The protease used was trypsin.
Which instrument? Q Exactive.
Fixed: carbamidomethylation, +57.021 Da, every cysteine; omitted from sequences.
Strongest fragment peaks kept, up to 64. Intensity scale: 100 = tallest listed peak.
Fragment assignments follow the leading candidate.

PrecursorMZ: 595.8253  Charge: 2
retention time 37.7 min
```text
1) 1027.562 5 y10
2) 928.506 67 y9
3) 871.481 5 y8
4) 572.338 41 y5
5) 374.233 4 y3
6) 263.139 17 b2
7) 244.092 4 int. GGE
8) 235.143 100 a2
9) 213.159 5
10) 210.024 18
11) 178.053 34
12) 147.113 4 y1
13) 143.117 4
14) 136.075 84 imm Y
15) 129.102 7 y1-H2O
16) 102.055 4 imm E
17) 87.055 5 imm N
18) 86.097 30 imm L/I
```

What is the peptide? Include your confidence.
YVGGELPTLNK
Certainty: almost certain, 99%

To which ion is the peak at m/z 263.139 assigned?
The identity of the m/z 263.139 peak is b2: the first 2 residues (YV), charge 1+.